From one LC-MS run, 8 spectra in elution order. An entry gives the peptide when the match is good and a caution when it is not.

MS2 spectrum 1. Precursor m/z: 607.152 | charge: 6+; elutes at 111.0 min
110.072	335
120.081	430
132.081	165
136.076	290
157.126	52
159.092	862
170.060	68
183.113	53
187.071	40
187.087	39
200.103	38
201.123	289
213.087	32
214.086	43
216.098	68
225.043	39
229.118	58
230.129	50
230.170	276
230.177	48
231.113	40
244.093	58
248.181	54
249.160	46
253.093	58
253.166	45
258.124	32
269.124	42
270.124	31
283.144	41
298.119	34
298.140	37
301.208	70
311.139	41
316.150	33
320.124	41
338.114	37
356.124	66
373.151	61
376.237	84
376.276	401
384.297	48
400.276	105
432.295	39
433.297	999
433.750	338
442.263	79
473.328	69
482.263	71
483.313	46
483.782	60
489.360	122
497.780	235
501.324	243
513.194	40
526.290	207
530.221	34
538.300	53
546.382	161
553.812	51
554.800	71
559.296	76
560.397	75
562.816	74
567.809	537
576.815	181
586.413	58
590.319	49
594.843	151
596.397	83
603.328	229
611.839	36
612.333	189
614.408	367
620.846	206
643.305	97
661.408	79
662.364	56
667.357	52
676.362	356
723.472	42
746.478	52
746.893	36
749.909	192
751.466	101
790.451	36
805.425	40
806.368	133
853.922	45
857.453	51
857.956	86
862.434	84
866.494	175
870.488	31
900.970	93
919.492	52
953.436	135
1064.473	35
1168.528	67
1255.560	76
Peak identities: {"376.276": "y1 +K[+229.1629]", "433.297": "y2 +G", "546.382": "y3 +I", "661.408": "y4 +D", "790.451": "y5 +E", "919.492": "y6 +E", "538.300": "y7^2 +R", "594.843": "y8^2 +L", "749.909": "y10^2 +FY", "857.453": "y12^2 +SQ", "900.970": "y13^2 +S", "301.208": "b1 +[+229.1629]-A", "400.276": "b2 +V", "501.324": "b3 +T", "614.408": "b4 +L", "751.466": "b5 +H", "376.237": "b5^2", "866.494": "b6 +D", "433.750": "b6^2", "497.780": "b7^2 +Q", "526.290": "b8^2 +G", "576.815": "b9^2 +T", "612.333": "b10^2 +A", "676.362": "b11^2 +Q", "862.434": "b14^2 +WAD", "483.313": "b3-H2O", "596.397": "b4-H2O", "567.809": "b9-H2O^2", "603.328": "b10-H2O^2", "667.357": "b11-H2O^2", "853.922": "b14-NH3^2", "473.328": "a3", "586.413": "a4", "723.472": "a5", "183.113": "int VT-H2O", "187.071": "int AD", "200.103": "int AQ", "201.123": "int VT", "216.098": "int SQ", "229.118": "int DL", "230.129": "int WA-CO", "244.093": "int DQ", "253.093": "int HD", "258.124": "int WA", "283.144": "int FY-CO", "298.140": "int DLS-H2O", "311.139": "int FY", "316.150": "int DLS", "373.151": "int WAD", "530.221": "int REED", "110.072": "H immonium", "120.081": "F immonium", "136.076": "Y immonium", "159.092": "W immonium", "230.170": "whole tag", "857.956": "y12^2+i"}
Peptide: [+229.1629]-AVTLHDQGTAQWADLSSQFYLREEDIGK[+229.1629] at M+1
P(correct): 0.99
Mods: a TMT 6/10/11-plex tag on the N-terminus and a TMT 6/10/11-plex tag on K28 | Calculated mass: 3635.8626 Da | Protein: Ubiquitin-like modifier-activating enzyme 1 (UBA1, P22314) | Neutral mass: 3636.868 Da (M+1 peak)

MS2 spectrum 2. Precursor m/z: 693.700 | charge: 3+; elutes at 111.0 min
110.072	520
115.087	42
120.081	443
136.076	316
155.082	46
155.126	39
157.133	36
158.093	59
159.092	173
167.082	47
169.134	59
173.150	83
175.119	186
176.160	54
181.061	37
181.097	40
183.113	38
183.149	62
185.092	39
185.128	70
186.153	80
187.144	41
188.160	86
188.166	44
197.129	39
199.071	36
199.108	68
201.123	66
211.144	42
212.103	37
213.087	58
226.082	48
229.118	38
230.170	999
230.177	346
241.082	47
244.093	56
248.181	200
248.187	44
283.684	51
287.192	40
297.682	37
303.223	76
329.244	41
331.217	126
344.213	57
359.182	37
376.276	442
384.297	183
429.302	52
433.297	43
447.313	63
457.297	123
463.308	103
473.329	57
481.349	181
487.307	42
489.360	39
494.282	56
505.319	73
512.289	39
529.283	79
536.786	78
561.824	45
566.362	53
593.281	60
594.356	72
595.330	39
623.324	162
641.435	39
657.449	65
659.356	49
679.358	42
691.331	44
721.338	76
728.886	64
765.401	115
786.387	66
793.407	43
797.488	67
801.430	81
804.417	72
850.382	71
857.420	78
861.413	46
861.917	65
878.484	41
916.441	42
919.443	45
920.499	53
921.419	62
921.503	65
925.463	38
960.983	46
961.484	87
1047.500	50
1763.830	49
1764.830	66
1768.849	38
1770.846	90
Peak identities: {"376.276": "y1 +K[+229.1629]", "463.308": "y2 +S", "297.682": "y3^2 +M", "728.886": "y11^2", "793.407": "y12^2 +E", "331.217": "b1 +[+229.1629]-T", "494.282": "b2 +Y", "623.324": "b3 +E", "765.401": "b5 +AA", "878.484": "b6 +L", "303.223": "a1", "595.330": "a3", "136.076": "Y immonium", "230.170": "whole tag"}
Peptide: [+229.1629]-TYEAALETIQNMSK[+229.1629] with a sodium ion in place of a proton (+21.982 Da); the site is not settled
P(correct): 0.90
Protein: 26S proteasome non-ATPase regulatory subunit 11 (PSMD11, O00231) | Neutral mass: 2078.078 Da

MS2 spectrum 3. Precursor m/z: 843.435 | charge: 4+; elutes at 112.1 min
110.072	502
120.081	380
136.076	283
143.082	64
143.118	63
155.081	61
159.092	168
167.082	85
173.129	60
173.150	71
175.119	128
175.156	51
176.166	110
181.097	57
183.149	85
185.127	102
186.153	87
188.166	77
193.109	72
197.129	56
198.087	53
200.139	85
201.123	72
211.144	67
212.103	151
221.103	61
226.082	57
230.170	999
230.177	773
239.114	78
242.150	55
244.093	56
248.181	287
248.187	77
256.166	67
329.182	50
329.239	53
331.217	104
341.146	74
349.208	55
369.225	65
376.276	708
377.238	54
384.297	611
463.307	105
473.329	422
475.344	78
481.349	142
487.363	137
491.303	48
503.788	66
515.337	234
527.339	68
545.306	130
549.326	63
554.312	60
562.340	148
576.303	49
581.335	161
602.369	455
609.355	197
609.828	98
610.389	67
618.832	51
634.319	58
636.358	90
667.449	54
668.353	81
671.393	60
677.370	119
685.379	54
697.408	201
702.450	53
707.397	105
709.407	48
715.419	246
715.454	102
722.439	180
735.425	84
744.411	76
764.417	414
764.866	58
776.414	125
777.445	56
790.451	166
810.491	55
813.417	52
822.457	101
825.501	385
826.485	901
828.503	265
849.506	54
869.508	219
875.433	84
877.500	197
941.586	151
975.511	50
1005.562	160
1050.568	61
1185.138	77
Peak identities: {"376.276": "y1 +K[+229.1629]", "475.344": "y2 +V", "777.445": "y5 +C[+57.0215]AA", "581.335": "y8^2 +IRD", "331.217": "b1 +[+229.1629]-T", "527.339": "b3 +PV", "715.419": "b5 +ST", "828.503": "b6 +I", "941.586": "b7 +I", "697.408": "b5-H2O", "810.491": "b6-H2O", "120.081": "F immonium", "136.076": "Y immonium", "230.170": "whole tag"}
Peptide: [+229.1629]-TPVSTIIMPN[+0.9840]EFQQDYDIRDC[+57.0215]AAVK[+229.1629]
P(correct): 0.55
Could also be: [+229.1629]-TPVSTIIMPNEFQQ[+0.9840]DYDIRDC[+57.0215]AAVK[+229.1629] [0.10]; [+229.1629]-TPVSTIIMPNEFQ[+0.9840]QDYDIRDC[+57.0215]AAVK[+229.1629] [0.10]; [+229.1629]-TPVSTIIMPNEFQQDYDIRDC[+57.0215]AAVK[+229.1629] at M+1 [0.10]
Protein: Lymphocyte antigen 75 (LY75, O60449) | Neutral mass: 3369.711 Da

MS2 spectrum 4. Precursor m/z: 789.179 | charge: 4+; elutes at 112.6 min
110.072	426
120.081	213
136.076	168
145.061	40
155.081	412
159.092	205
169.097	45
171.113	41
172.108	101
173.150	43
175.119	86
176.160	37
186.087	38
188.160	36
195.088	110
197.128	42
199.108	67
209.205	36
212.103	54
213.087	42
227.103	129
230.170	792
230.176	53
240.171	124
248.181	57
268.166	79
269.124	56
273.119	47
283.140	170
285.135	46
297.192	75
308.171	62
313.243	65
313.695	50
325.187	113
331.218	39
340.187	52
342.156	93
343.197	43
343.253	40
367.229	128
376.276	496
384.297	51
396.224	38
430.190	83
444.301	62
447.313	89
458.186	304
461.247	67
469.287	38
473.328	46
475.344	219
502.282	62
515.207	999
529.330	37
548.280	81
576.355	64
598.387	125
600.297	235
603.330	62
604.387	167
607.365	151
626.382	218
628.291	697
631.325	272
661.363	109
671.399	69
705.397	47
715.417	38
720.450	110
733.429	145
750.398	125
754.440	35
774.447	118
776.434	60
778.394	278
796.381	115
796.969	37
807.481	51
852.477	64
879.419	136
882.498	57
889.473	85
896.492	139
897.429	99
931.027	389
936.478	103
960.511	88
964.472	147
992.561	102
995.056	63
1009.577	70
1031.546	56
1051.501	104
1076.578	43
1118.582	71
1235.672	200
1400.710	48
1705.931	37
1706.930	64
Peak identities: {"376.276": "y1 +K[+229.1629]", "447.313": "y2 +A", "576.355": "y3 +E", "705.397": "y4 +E", "776.434": "y5 +A", "1076.578": "y9", "331.218": "b1 +[+229.1629]-T", "444.301": "b2 +I", "607.365": "b3 +Y", "720.450": "b4 +I", "807.481": "b5 +S", "992.561": "b7 +GQ", "136.076": "Y immonium", "230.170": "whole tag"}
Peptide: [+229.1629]-TIYISGQIGMDPSSGQLVSGGVAEEAK[+229.1629] at M+1
P(correct): 0.90
Mods: a TMT 6/10/11-plex tag on the N-terminus and a TMT 6/10/11-plex tag on K27 | Calculated mass: 3151.6477 Da | Protein: 2-iminobutanoate/2-iminopropanoate deaminase (RIDA, P52758) | Neutral mass: 3152.687 Da (M+1 peak)

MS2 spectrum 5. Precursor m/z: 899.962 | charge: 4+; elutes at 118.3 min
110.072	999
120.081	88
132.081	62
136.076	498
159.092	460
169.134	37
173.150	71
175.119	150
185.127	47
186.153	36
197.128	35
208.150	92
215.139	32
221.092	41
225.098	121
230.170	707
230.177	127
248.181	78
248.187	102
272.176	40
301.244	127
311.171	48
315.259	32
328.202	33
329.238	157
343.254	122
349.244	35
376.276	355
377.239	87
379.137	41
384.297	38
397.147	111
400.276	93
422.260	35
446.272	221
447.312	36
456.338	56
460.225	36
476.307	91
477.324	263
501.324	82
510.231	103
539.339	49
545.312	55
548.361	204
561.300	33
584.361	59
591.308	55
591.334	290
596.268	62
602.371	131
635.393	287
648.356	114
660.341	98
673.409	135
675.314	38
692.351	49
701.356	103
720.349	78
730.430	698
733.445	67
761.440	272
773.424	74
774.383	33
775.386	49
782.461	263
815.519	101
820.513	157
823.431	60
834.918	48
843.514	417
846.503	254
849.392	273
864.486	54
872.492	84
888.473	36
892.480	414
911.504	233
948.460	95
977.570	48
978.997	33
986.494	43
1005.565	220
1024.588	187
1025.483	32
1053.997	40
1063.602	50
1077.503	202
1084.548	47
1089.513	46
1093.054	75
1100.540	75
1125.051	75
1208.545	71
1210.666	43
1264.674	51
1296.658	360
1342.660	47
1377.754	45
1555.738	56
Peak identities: {"376.276": "y1 +K[+229.1629]", "477.324": "y2 +T", "548.361": "y3 +A", "635.393": "y4 +S", "782.461": "y5 +F", "911.504": "y6 +E", "1024.588": "y7 +L", "1210.666": "y8 +W", "329.238": "b1 +[+229.1629]-V", "400.276": "b2 +A", "501.324": "b3 +T", "602.371": "b4 +T", "673.409": "b5 +A", "730.430": "b6 +G", "843.514": "b7 +L", "1063.602": "b9 +YG", "1264.674": "b11 +SN", "1377.754": "b12 +L", "1125.051": "b19^2", "584.361": "b4-H2O", "301.244": "a1", "815.519": "a7", "221.092": "int YG", "110.072": "H immonium", "120.081": "F immonium", "136.076": "Y immonium", "159.092": "W immonium", "230.170": "whole tag"}
Peptide: [+229.1629]-VATTAGLYGSNLM[+15.9949]EHTEIDHWLEFSATK[+229.1629] at M+1
P(correct): 0.99
Mods: a TMT 6/10/11-plex tag on the N-terminus, oxidation on M13 and a TMT 6/10/11-plex tag on K28 | Calculated mass: 3594.8070 Da | Protein: Bifunctional glutamate/proline--tRNA ligase (EPRS1, P07814) | Neutral mass: 3595.819 Da (M+1 peak)

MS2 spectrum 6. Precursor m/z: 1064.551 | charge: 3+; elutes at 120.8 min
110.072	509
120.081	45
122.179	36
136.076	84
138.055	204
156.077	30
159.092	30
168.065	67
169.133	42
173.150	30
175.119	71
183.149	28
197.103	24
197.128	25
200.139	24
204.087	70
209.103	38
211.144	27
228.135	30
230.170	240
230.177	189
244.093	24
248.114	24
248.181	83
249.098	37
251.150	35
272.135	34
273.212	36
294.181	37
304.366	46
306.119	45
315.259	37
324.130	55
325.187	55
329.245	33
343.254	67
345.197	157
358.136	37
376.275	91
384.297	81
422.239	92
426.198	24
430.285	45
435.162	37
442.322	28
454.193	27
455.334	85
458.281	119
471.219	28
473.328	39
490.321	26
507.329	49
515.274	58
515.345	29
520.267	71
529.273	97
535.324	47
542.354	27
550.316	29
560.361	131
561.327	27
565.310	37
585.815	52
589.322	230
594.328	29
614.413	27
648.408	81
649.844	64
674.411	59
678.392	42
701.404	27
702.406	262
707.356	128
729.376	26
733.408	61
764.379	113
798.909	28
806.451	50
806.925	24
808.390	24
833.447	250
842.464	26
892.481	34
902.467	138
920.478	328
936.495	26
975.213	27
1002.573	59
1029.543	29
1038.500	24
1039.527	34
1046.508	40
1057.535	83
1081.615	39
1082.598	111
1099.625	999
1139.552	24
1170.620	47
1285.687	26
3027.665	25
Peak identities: {"175.119": "y1 +R", "565.310": "y4 +LYN", "678.392": "y5 +I", "806.451": "y6 +Q", "1002.573": "y8 +PV", "1099.625": "y9 +P", "550.316": "y9^2", "1285.687": "y11 +AD", "345.197": "b1 +[+229.1629]-D", "458.281": "b2 +L", "589.322": "b3 +M", "702.406": "b4 +L", "833.447": "b5 +M", "920.478": "b6 +S", "1057.535": "b7 +H", "529.273": "b7^2", "1170.620": "b8 +L", "585.815": "b8^2", "649.844": "b9^2 +Q", "707.356": "b10^2 +D", "764.379": "b11^2 +N", "1046.508": "b16^2", "272.135": "y2-NH3", "1082.598": "y9-NH3", "902.467": "b6-H2O", "1039.527": "b7-H2O", "520.267": "b7-H2O^2", "430.285": "a2", "561.327": "a3", "674.411": "a4", "892.481": "a6", "1029.543": "a7", "169.133": "int PV-CO", "197.128": "int PV", "200.139": "int NI-CO", "209.103": "int HA", "228.135": "int NI", "244.093": "int QD", "251.150": "int HL", "294.181": "int PPV", "324.130": "int HAD", "325.187": "int PVQ", "358.136": "int QDN", "422.239": "int PPVQ", "471.219": "int LQDN", "535.324": "int PPVQI", "648.408": "int PPVQIL", "110.072": "H immonium", "136.076": "Y immonium", "230.170": "whole tag"}
Peptide: [+229.1629]-DLMLMSHLQDNIQHADPPVQILYNR at M+1
P(correct): 0.99
Mods: a TMT 6/10/11-plex tag on the N-terminus | Calculated mass: 3189.6266 Da | Neutral mass: 3190.631 Da (M+1 peak)

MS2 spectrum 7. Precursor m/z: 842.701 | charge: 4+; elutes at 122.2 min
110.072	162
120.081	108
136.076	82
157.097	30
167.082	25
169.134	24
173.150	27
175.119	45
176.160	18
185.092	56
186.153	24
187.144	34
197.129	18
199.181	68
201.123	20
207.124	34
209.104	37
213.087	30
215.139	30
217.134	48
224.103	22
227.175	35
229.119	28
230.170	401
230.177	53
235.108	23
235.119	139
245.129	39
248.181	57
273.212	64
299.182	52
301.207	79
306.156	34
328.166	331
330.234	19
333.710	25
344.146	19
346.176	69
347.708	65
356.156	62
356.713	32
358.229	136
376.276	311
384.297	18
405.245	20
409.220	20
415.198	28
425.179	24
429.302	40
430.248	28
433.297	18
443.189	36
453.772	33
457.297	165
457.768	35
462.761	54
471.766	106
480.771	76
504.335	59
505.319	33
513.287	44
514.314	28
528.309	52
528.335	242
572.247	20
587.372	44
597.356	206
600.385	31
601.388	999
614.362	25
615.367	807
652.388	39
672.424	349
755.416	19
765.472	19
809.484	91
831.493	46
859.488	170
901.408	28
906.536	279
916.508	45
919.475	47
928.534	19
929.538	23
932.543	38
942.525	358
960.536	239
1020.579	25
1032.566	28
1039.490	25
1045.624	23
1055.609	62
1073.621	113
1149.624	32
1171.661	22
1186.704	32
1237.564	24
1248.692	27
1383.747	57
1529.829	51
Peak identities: {"376.276": "y1 +K[+229.1629]", "504.335": "y2 +Q", "601.388": "y3 +P", "672.424": "y4 +A", "809.484": "y5 +H", "405.245": "y5^2", "906.536": "y6 +P", "453.772": "y6^2", "1020.579": "y7 +N", "1149.624": "y8 +E", "1248.692": "y9 +V", "919.475": "y15^2", "358.229": "b1 +[+229.1629]-Q", "457.297": "b2 +V", "528.335": "b3 +A", "615.367": "b4 +S", "859.488": "b6 +PF", "960.536": "b7 +T", "1073.621": "b8 +L", "1186.704": "b9 +I", "1529.829": "b12 +IDD", "597.356": "b4-H2O", "942.525": "b7-H2O", "1055.609": "b8-H2O", "330.234": "a1", "429.302": "a2", "587.372": "a4", "831.493": "a6", "932.543": "a7", "1045.624": "a8", "157.097": "int SP-CO", "167.082": "int SP-H2O", "185.092": "int SP", "187.144": "int TL-CO", "197.129": "int TL-H2O", "199.181": "int LI-CO", "201.123": "int ID-CO", "207.124": "int PH-CO", "209.104": "int HA", "213.087": "int DP", "215.139": "int TL", "217.134": "int PF-CO", "227.175": "int LI", "229.119": "int ID", "235.108": "int SF", "235.119": "int PH", "245.129": "int PF", "306.156": "int PHA", "328.166": "int PFT-H2O", "344.146": "int IDD", "346.176": "int PFT", "356.156": "int PSGN", "443.189": "int PSGNS", "110.072": "H immonium", "120.081": "F immonium", "230.170": "whole tag"}
Peptide: [+229.1629]-QVASPFTLIIDDPSGNSFVENPHAPQK[+229.1629] at M+1
P(correct): 0.99
Mods: a TMT 6/10/11-plex tag on the N-terminus and a TMT 6/10/11-plex tag on K27 | Calculated mass: 3365.7662 Da | Protein: Zinc finger protein ZPR1 (ZPR1, O75312) | Neutral mass: 3366.775 Da (M+1 peak)

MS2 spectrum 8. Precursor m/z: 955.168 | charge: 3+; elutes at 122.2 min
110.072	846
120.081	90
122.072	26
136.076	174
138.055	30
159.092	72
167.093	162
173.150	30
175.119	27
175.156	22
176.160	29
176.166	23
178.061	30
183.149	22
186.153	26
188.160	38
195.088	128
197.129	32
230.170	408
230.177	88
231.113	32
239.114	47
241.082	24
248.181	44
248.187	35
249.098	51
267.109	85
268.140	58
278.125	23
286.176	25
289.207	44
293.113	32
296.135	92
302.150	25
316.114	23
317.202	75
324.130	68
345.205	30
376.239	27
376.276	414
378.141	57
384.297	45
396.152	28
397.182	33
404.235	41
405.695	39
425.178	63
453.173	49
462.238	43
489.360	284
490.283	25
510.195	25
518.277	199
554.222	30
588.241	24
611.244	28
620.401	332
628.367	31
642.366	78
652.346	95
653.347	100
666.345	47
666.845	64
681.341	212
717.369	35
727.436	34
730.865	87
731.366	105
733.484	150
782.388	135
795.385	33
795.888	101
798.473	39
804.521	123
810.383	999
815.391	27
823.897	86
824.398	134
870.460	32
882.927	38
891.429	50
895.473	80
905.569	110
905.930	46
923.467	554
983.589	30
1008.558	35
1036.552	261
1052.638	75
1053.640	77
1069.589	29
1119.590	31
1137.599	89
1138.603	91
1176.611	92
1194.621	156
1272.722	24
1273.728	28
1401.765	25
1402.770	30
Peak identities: {"376.276": "y1 +K[+229.1629]", "489.360": "y2 +L", "620.401": "y3 +M", "733.484": "y4 +I", "804.521": "y5 +A", "905.569": "y6 +T", "1052.638": "y7 +F", "1272.722": "y9 +GY", "1401.765": "y10 +E", "317.202": "b1 +[+229.1629]-S", "404.235": "b2 +S", "518.277": "b3 +N", "681.341": "b4 +Y", "810.383": "b5 +E", "923.467": "b6 +I", "1036.552": "b7 +I", "1137.599": "b8 +T", "1194.621": "b9 +G", "666.345": "b10^2 +H", "730.865": "b11^2 +E", "795.385": "b12^2 +E", "823.897": "b13^2 +G", "1119.590": "b8-H2O", "1176.611": "b9-H2O", "815.391": "b13-NH3^2", "289.207": "a1", "376.239": "a2", "490.283": "a3", "653.347": "a4", "782.388": "a5", "895.473": "a6", "1008.558": "a7", "167.093": "int GH-CO", "195.088": "int GH", "239.114": "int HE-CO", "249.098": "int HE-H2O", "267.109": "int HE", "278.125": "int TGH-H2O", "286.176": "int TAI", "293.113": "int YE", "296.135": "int TGH", "316.114": "int EEG", "324.130": "int GHE", "378.141": "int HEE-H2O", "396.152": "int HEE", "425.178": "int TGHE", "453.173": "int GHEE", "110.072": "H immonium", "120.081": "F immonium", "136.076": "Y immonium", "230.170": "whole tag", "666.845": "b10^2+i", "731.366": "b11^2+i", "795.888": "b12^2+i", "824.398": "b13^2+i", "1053.640": "y7+i", "1138.603": "b8+i", "1273.728": "y9+i", "1402.770": "y10+i"}
Peptide: [+229.1629]-SSNYEIITGHEEGYFTAIMLK[+229.1629] at M+2
P(correct): 0.99
Mods: a TMT 6/10/11-plex tag on the N-terminus and a TMT 6/10/11-plex tag on K21 | Calculated mass: 2860.4723 Da | Protein: Tyrosyl-DNA phosphodiesterase 2 (TDP2, O95551) | Neutral mass: 2862.482 Da (M+2 peak)

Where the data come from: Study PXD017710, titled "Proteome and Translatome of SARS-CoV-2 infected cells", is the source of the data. Sample species: Homo sapiens. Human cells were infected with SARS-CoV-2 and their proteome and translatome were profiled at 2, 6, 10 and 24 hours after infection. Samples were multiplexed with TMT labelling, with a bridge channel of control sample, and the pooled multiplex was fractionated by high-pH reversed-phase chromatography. Sample conditions: run type: fraction series; material: cells; fraction: 5. The protein sample was treated with trypsin for digestion. MS2 spectra: HCD, acquired on Q Exactive HF.